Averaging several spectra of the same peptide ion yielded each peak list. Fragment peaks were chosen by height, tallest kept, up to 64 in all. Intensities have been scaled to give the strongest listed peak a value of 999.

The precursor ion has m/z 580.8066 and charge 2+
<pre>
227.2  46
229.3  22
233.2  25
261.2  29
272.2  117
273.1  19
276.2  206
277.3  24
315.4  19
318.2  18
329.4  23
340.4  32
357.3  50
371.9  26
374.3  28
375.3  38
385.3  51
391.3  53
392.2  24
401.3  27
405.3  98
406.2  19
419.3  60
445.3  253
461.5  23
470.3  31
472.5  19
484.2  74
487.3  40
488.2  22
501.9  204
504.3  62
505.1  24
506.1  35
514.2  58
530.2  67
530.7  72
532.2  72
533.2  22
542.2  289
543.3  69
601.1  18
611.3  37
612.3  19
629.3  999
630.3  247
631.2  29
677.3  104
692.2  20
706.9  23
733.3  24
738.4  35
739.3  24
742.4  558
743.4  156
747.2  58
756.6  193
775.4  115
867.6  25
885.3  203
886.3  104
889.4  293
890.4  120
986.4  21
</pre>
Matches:
#1 TGLFLSHETR (confidence 0.99)
Formula: C51H81N15O16
Source protein: Disulfide-bond oxidoreductase YfcG (yfcG, P77526)
Order taken from the database: T1-G2
Annotated peaks:
<pre>
227.2  46 none
229.3  22 none
233.2  25 none
261.2  29 none
272.2  117 b3
273.1  19 none
276.2  206 y2
277.3  24 none
315.4  19 none
318.2  18 none
329.4  23 none
340.4  32 none
357.3  50 none
371.9  26 none
374.3  28 none
375.3  38 none
385.3  51 none
391.3  53 a4
392.2  24 none
401.3  27 b4-H2O
405.3  98 y3
406.2  19 y3 13C
419.3  60 b4
445.3  253 y7++
461.5  23 none
470.3  31 none
472.5  19 none
484.2  74 none
487.3  40 none
488.2  22 none
501.9  204 y8++
504.3  62 none
505.1  24 none
506.1  35 none
514.2  58 none
530.2  67 none
530.7  72 none
532.2  72 b5
533.2  22 b5 13C
542.2  289 y4
543.3  69 y4 13C
601.1  18 none
611.3  37 y5-H2O
612.3  19 none
629.3  999 y5
630.3  247 y5 13C
631.2  29 none
677.3  104 none
692.2  20 none
706.9  23 none
733.3  24 none
738.4  35 b7-H2O
739.3  24 none
742.4  558 y6
743.4  156 y6 13C
747.2  58 none
756.6  193 b7
775.4  115 none
867.6  25 b8-H2O
885.3  203 b8
886.3  104 b8 13C
889.4  293 y7
890.4  120 y7 13C
986.4  21 b9
</pre>

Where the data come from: The sample comes from Escherichia coli. Peptides were fragmented with CID. Fragment masses are of low resolution, good to about 0.5 m/z.